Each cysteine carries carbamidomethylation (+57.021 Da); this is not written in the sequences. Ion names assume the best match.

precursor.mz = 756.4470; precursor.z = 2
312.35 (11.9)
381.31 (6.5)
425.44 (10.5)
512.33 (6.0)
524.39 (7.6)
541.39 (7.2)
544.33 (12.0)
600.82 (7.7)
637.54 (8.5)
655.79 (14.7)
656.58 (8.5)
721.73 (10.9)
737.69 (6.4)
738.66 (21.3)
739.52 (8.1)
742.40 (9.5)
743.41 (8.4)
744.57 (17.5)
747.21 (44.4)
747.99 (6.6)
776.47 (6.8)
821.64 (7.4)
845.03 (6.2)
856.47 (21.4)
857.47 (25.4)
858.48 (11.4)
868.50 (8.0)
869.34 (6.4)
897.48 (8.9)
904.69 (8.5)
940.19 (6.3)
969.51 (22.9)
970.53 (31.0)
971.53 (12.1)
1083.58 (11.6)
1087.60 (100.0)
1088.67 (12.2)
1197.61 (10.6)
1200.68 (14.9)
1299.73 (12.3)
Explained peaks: 776.47 [y_7] | 1087.60 [y_10 +PTL] | 544.33 [y_10^2] | 1200.68 [y_11 +L] | 600.82 [y_11^2] | 1299.73 [y_12 +V] | 312.35 [b_3 +IVV] | 425.44 [b_4 +L] | 868.50 [a_8] | 747.21 [parent-H2O^2] | 1088.67 [y_10 isotope]
Candidates: {"IVVLPTLCIAIDGK": 0.90}
Modified residues: only the fixed ones | Calculated mass: 1510.8793 Da | Precursor mass error: +0.1 ppm | Intensity explained: 42% | Bonds covered: 4 of 13 | Precursor neutral mass: 1510.879 Da

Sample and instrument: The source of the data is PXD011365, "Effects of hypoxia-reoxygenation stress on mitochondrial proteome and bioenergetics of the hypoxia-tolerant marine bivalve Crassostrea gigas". Organism(s): Magallana gigas. Sample conditions: material: gill mitochondria; extract: phosphoprotein-enriched mitochondrial proteins. The peptides result from digestion with trypsin. Expect fragment mass errors of up to 0.5 m/z.